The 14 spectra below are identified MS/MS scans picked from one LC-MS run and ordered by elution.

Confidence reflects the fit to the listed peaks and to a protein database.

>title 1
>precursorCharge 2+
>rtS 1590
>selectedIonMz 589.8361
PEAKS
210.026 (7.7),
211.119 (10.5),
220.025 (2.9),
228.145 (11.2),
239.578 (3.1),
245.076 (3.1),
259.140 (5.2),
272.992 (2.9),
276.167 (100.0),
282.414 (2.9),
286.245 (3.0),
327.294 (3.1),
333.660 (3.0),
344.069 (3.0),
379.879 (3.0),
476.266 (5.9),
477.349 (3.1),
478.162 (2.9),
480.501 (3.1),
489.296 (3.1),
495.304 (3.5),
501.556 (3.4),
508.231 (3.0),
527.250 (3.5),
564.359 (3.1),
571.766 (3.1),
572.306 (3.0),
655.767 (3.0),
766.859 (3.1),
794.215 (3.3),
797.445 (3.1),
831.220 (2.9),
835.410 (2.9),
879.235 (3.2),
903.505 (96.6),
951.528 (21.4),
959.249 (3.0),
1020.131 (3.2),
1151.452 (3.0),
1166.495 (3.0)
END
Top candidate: ARPVAPPVDTR (high)
Marked peaks: 211.119 -> b(2)-NH3; 228.145 -> b(2); 259.140 -> y(2)-NH3; 276.167 -> y(2); 476.266 -> y(9)++; 495.304 -> b(5); 903.505 -> b(9); 951.528 -> y(9)

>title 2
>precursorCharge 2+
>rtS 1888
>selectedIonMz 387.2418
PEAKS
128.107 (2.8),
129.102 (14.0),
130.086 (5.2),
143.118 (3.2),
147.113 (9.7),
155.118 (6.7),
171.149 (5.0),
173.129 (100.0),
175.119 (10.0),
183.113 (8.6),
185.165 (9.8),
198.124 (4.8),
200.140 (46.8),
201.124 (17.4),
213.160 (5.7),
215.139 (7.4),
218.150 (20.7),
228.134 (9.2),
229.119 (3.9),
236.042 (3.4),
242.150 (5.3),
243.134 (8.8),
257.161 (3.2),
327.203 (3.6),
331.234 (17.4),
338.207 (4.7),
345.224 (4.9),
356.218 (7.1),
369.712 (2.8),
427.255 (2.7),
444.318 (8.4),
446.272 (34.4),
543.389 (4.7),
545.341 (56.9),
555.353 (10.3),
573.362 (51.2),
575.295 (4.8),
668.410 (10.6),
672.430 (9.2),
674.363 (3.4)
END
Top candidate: TVEILAK (very high)
Marked peaks: 129.102 -> y(1)-H2O; 130.086 -> y(1)-NH3; 147.113 -> y(1); 173.129 -> a(2); 183.113 -> b(2)-H2O; 200.140 -> y(2)-H2O; 201.124 -> b(2); 215.139 -> int EI-CO; 218.150 -> y(2); 229.119 -> int VE; 243.134 -> int EI; 331.234 -> y(3); 338.207 -> int EIL-H2O; 356.218 -> int EIL; 427.255 -> int EILA; 444.318 -> y(4); 555.353 -> y(5)-H2O; 573.362 -> y(5); 672.430 -> y(6)

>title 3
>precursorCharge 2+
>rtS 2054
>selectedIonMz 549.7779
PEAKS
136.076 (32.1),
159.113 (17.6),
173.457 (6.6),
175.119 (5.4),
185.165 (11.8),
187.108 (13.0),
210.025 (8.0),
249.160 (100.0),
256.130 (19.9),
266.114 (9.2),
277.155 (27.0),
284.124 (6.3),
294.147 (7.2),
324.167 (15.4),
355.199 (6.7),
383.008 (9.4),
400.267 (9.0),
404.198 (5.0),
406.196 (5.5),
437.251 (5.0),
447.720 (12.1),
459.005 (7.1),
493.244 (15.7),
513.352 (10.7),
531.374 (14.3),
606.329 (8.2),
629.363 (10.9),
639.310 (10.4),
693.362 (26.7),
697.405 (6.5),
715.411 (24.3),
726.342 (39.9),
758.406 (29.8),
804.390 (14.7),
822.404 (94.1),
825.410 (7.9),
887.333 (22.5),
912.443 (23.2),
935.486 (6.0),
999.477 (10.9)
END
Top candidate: YIESLAQM[+15.9949]K (very high)
Marked peaks: 136.076 -> imm Y; 249.160 -> a(2); 277.155 -> b(2); 294.147 -> y(2); 404.198 -> y(3)-H2O; 406.196 -> b(3); 493.244 -> y(4); 606.329 -> y(5); 629.363 -> y(6)-CH4SO; 693.362 -> y(6); 758.406 -> y(7)-CH4SO; 804.390 -> y(7)-H2O; 822.404 -> y(7); 935.486 -> y(8)

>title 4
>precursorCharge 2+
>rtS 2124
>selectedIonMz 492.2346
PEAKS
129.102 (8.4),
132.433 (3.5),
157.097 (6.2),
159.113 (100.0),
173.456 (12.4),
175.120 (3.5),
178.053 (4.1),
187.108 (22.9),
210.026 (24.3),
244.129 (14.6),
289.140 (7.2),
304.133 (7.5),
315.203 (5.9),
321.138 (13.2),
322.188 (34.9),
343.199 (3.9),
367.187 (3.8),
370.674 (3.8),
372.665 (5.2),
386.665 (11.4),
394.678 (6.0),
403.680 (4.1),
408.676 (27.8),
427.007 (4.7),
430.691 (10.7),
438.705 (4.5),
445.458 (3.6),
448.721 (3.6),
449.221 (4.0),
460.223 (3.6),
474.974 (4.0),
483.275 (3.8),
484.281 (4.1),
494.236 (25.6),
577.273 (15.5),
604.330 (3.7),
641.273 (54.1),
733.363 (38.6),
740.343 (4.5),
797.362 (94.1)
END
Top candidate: SVGVM[+15.9949]GDFR (very high)
Marked peaks: 129.102 -> int VG-CO; 157.097 -> int VG; 159.113 -> a(2); 175.120 -> y(1); 187.108 -> b(2); 244.129 -> b(3); 289.140 -> y(5)-CH4SO++; 304.133 -> int GVM[+15.9949]; 315.203 -> a(4); 321.138 -> y(5)++; 322.188 -> y(2); 343.199 -> b(4); 370.674 -> y(6)++; 448.721 -> y(8)++; 449.221 -> y(8)++ iso1; 494.236 -> y(4); 577.273 -> y(5)-CH4SO; 641.273 -> y(5); 733.363 -> y(7)-CH4SO; 740.343 -> y(6); 797.362 -> y(7)

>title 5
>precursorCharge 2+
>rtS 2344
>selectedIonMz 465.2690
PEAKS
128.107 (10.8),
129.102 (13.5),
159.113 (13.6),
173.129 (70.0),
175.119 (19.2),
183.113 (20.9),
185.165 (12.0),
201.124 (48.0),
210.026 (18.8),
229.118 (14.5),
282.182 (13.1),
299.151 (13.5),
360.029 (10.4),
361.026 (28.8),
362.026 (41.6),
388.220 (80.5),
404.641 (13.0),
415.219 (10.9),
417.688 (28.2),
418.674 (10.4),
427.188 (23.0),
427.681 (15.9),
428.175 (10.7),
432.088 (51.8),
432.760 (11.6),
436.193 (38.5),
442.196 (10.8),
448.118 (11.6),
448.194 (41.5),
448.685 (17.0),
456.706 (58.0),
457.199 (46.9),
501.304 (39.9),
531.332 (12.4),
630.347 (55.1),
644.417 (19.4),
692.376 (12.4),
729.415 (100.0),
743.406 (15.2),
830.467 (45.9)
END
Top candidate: VTVELPSGK (very high)
Marked peaks: 129.102 -> y(1)-H2O; 173.129 -> a(2); 183.113 -> b(2)-H2O; 201.124 -> b(2); 229.118 -> int VE; 282.182 -> b(3)-H2O; 388.220 -> y(4); 501.304 -> y(5); 630.347 -> y(6); 729.415 -> y(7); 830.467 -> y(8)

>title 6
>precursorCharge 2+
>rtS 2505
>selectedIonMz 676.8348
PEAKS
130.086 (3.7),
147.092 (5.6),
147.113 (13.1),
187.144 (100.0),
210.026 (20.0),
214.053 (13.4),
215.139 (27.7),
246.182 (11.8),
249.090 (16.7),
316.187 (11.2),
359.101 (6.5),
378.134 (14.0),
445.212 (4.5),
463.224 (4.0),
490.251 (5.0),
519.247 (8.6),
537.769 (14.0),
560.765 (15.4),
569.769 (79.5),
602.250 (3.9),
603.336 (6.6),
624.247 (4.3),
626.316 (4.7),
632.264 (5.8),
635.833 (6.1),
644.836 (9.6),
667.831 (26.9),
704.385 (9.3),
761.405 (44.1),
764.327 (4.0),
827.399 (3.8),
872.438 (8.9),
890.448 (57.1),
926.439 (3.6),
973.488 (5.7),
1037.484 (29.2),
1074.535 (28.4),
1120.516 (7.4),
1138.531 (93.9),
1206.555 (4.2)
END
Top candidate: TITM[+15.9949]EGTLDEVK (very high)
Marked peaks: 130.086 -> y(1)-NH3; 147.113 -> y(1); 187.144 -> a(2); 215.139 -> b(2); 246.182 -> y(2); 249.090 -> int TM[+15.9949]; 316.187 -> b(3); 378.134 -> int TM[+15.9949]E; 445.212 -> b(4)-H2O; 463.224 -> b(4); 490.251 -> y(4); 519.247 -> y(9)++; 537.769 -> y(10)-CH4SO++; 560.765 -> y(10)-H2O++; 569.769 -> y(10)++; 603.336 -> y(5); 626.316 -> y(11)++; 644.836 -> p-CH4SO++; 667.831 -> p-H2O++; 704.385 -> y(6); 761.405 -> y(7); 872.438 -> y(8)-H2O; 890.448 -> y(8); 973.488 -> y(9)-CH4SO; 1037.484 -> y(9); 1074.535 -> y(10)-CH4SO; 1120.516 -> y(10)-H2O; 1138.531 -> y(10); 1206.555 -> b(11)

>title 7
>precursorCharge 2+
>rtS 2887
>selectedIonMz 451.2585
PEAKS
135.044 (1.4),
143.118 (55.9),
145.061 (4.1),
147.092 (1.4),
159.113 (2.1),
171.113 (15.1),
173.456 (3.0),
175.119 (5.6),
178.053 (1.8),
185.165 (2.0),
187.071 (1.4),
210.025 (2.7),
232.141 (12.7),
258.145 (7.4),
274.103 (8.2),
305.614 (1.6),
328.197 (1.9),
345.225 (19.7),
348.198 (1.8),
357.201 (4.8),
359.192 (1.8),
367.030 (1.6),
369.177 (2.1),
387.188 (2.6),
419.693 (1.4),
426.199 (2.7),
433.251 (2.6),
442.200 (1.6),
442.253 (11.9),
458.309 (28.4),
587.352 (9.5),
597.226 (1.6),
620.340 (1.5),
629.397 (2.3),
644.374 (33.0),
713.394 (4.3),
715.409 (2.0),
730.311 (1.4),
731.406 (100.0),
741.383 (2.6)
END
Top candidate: GLSGEILGR (very high)
Marked peaks: 143.118 -> a(2); 145.061 -> int SG; 171.113 -> b(2); 175.119 -> y(1); 187.071 -> int GE; 232.141 -> y(2); 258.145 -> b(3); 274.103 -> int SGE; 328.197 -> y(3)-NH3; 345.225 -> y(3); 357.201 -> y(7)-H2O++; 387.188 -> int LSGE; 426.199 -> b(5)-H2O; 442.253 -> p-H2O++; 458.309 -> y(4); 587.352 -> y(5); 644.374 -> y(6); 713.394 -> y(7)-H2O; 731.406 -> y(7)

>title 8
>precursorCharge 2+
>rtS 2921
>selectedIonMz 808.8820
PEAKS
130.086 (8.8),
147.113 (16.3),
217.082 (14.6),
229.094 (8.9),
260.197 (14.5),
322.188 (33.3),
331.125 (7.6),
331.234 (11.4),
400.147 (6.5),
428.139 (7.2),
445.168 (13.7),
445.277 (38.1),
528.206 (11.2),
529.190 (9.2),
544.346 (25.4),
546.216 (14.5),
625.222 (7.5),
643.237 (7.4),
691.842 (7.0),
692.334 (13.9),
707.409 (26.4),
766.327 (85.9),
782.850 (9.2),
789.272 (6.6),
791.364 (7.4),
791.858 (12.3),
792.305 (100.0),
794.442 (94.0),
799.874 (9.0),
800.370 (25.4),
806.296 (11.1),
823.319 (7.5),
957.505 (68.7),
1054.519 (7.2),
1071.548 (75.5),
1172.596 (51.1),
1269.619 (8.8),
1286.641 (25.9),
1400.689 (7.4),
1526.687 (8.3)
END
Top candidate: TDNNTNYSYVNAIK (very high)
Marked peaks: 130.086 -> y(1)-NH3; 147.113 -> y(1); 217.082 -> b(2); 229.094 -> int NN; 260.197 -> y(2); 331.125 -> b(3); 331.234 -> y(3); 428.139 -> b(4)-NH3; 445.168 -> b(4); 445.277 -> y(4); 528.206 -> b(5)-H2O; 529.190 -> b(5)-NH3; 544.346 -> y(5); 546.216 -> b(5); 643.237 -> b(6)-NH3; 691.842 -> y(12)-H2O++; 692.334 -> y(12)-NH3++; 707.409 -> y(6); 794.442 -> y(7); 799.874 -> p-H2O++; 800.370 -> p-NH3++; 806.296 -> b(7)-NH3; 823.319 -> b(7); 957.505 -> y(8); 1054.519 -> y(9)-NH3; 1071.548 -> y(9); 1172.596 -> y(10); 1269.619 -> y(11)-NH3; 1286.641 -> y(11); 1400.689 -> y(12)

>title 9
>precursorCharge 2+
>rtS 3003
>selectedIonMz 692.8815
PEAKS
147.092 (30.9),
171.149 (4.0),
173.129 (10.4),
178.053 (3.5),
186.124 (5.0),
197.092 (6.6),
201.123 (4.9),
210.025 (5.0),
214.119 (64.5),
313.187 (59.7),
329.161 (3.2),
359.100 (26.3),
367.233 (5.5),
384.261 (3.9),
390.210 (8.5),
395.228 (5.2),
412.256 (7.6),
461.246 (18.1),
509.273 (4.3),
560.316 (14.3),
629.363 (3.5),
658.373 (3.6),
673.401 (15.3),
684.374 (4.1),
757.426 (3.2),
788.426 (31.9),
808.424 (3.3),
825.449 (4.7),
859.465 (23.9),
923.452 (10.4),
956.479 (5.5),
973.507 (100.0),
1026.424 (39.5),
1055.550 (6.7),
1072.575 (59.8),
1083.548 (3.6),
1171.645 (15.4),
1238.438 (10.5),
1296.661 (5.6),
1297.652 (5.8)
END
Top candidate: VNVVNADIVASQR (very high)
Marked peaks: 186.124 -> a(2); 197.092 -> b(2)-NH3; 214.119 -> b(2); 313.187 -> b(3); 384.261 -> a(4); 390.210 -> y(3); 395.228 -> b(4)-NH3; 412.256 -> b(4); 461.246 -> y(4); 509.273 -> b(5)-NH3; 560.316 -> y(5); 673.401 -> y(6); 684.374 -> p-NH3++; 788.426 -> y(7); 808.424 -> b(8)-NH3; 825.449 -> b(8); 859.465 -> y(8); 956.479 -> y(9)-NH3; 973.507 -> y(9); 1055.550 -> y(10)-NH3; 1072.575 -> y(10); 1171.645 -> y(11)

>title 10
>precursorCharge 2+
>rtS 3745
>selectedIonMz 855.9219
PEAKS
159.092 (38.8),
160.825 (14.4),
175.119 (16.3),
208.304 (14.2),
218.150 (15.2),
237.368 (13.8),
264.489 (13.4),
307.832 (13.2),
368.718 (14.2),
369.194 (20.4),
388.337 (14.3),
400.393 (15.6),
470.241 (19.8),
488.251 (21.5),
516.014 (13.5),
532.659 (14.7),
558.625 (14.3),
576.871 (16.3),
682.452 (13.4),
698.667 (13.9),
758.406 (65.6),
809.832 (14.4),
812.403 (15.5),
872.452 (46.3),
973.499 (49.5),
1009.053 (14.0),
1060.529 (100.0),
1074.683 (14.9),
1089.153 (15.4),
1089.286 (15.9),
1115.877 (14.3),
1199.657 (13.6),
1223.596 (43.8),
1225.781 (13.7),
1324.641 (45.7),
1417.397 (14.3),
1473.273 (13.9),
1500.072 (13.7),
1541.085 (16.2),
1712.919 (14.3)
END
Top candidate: LSWTYSTNPSAADVAK (high)
Marked peaks: 159.092 -> imm W; 218.150 -> y(2); 369.194 -> b(3)-H2O; 470.241 -> b(4)-H2O; 488.251 -> b(4); 758.406 -> y(8); 872.452 -> y(9); 973.499 -> y(10); 1060.529 -> y(11); 1223.596 -> y(12); 1324.641 -> y(13)

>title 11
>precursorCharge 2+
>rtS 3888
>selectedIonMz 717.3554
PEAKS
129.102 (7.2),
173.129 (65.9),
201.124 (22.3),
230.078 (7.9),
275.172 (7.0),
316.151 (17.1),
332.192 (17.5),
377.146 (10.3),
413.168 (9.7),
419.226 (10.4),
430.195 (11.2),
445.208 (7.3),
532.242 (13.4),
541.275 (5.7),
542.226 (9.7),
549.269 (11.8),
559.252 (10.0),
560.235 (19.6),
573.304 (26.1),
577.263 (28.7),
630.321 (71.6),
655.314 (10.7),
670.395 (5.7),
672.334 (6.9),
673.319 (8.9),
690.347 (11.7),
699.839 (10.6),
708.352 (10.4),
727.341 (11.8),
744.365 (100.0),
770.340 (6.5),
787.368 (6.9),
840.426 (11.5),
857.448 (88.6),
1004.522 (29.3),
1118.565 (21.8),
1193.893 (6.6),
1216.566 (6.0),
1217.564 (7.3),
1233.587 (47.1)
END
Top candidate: SLDNFLNGPGSGGKA (very high)
Marked peaks: 173.129 -> a(2); 201.124 -> b(2); 230.078 -> int DN; 275.172 -> y(3); 316.151 -> b(3); 332.192 -> y(4); 377.146 -> int DNF; 413.168 -> b(4)-NH3; 419.226 -> y(5); 430.195 -> b(4); 549.269 -> a(5); 559.252 -> b(5)-H2O; 560.235 -> b(5)-NH3; 573.304 -> y(7); 577.263 -> b(5); 630.321 -> y(8); 672.334 -> b(6)-H2O; 673.319 -> b(6)-NH3; 690.347 -> b(6); 708.352 -> p-H2O++; 727.341 -> y(9)-NH3; 744.365 -> y(9); 787.368 -> b(7)-NH3; 840.426 -> y(10)-NH3; 857.448 -> y(10); 1004.522 -> y(11); 1118.565 -> y(12); 1216.566 -> b(13); 1217.564 -> b(13) iso1; 1233.587 -> y(13)

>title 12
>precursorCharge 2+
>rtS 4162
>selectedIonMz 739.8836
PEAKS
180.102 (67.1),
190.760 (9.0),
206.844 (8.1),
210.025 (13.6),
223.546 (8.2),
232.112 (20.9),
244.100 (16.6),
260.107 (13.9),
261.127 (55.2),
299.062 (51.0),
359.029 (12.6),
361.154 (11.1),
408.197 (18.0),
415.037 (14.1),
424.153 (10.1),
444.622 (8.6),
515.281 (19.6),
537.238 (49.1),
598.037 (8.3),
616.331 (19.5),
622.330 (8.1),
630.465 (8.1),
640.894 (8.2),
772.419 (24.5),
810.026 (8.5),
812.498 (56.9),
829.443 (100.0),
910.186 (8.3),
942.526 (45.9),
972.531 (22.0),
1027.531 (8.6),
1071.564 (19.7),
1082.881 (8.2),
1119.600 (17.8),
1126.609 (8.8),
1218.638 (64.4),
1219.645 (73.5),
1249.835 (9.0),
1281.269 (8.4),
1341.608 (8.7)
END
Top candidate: IM[+15.9949]FEIGGVTPEAAK (very high)
Marked peaks: 261.127 -> b(2); 408.197 -> b(3); 424.153 -> int M[+15.9949]FE; 515.281 -> y(5); 537.238 -> b(4); 616.331 -> y(6); 772.419 -> y(8); 829.443 -> y(9); 942.526 -> y(10); 1071.564 -> y(11); 1218.638 -> y(12); 1219.645 -> y(12) iso1
Likely co-fragmented peptide: C[+57.0215]VTFC[+57.0215]PTGALVVR, charge 2, m/z 740.38; its peaks: 260.107 -> b(2); 361.154 -> b(3); 812.498 -> y(8); 972.531 -> y(9); 1119.600 -> y(10)

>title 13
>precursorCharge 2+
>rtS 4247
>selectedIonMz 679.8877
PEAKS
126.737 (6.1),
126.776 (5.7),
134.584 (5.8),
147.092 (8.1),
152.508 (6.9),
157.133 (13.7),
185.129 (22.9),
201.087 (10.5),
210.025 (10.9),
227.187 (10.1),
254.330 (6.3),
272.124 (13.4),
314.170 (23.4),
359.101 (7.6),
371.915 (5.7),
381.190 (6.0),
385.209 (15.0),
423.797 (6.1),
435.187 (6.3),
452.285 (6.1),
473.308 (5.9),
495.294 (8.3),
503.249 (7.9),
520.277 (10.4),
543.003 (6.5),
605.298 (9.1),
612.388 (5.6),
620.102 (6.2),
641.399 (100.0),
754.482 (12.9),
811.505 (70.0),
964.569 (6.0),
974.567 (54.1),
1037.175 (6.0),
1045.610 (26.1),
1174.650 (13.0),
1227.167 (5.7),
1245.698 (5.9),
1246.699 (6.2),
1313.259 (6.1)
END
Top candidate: IAEAYGIPALNVK (very high)
Marked peaks: 157.133 -> a(2); 185.129 -> b(2); 201.087 -> int AE; 272.124 -> int AEA; 314.170 -> b(3); 385.209 -> b(4); 435.187 -> int AEAY; 473.308 -> y(4); 495.294 -> int PALNV; 605.298 -> b(6); 641.399 -> y(6); 754.482 -> y(7); 811.505 -> y(8); 974.567 -> y(9); 1045.610 -> y(10); 1174.650 -> y(11); 1245.698 -> y(12); 1246.699 -> y(12) iso1

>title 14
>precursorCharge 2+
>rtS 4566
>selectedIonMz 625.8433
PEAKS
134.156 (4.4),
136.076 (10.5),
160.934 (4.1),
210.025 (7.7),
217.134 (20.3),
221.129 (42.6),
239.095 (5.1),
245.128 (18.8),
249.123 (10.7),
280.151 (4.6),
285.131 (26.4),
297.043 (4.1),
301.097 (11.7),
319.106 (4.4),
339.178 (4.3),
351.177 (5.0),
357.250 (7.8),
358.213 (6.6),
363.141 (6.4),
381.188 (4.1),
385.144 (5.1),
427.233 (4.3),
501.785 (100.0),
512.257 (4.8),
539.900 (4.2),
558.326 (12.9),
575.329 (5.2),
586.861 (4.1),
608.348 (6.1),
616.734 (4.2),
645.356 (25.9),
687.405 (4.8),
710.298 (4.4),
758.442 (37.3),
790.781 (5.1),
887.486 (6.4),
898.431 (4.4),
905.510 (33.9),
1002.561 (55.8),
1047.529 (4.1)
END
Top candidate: TFPFLSPNVTK (very high)
Marked peaks: 217.134 -> int FP-CO; 221.129 -> a(2); 245.128 -> int FP; 249.123 -> b(2); 358.213 -> int PFL; 501.785 -> y(9)++; 558.326 -> y(5); 645.356 -> y(6); 758.442 -> y(7); 905.510 -> y(8); 1002.561 -> y(9)

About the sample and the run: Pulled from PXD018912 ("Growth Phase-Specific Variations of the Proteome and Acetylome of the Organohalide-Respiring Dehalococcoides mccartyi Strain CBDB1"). organism=Dehalococcoides mccartyi CBDB1. Proteins were cut into peptides with trypsin.